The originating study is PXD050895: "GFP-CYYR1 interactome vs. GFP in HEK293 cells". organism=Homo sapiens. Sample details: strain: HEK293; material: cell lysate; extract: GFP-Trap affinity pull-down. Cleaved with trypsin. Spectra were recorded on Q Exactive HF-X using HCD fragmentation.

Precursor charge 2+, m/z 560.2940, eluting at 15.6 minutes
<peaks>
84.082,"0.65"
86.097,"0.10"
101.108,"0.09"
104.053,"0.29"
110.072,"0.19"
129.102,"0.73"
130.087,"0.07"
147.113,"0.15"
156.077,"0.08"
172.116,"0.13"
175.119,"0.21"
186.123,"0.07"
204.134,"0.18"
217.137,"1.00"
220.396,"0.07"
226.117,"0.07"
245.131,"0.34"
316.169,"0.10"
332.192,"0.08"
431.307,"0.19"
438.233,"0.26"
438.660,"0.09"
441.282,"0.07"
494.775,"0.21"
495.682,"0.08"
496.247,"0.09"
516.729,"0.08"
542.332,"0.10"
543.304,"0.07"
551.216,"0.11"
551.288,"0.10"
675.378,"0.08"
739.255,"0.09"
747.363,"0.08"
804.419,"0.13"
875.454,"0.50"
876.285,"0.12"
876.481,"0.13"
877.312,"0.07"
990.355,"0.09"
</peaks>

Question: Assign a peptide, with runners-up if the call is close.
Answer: MLAEEDKRK
Match probability: 0.99

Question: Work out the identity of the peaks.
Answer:
147.113 y1
431.307 y3
675.378 y5
804.419 y6
875.454 y7
438.233 y7^2+
494.775 y8^2+
245.131 b2
316.169 b3
129.102 y1-H2O
130.087 y1-NH3
217.137 a2
551.288 precursor-H2O^2+
84.082 Imm-K-NH3
86.097 Imm-L/I
101.108 Imm-K
104.053 Imm-M

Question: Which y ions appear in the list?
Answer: y1, y3, y5, y6, y7 and y8.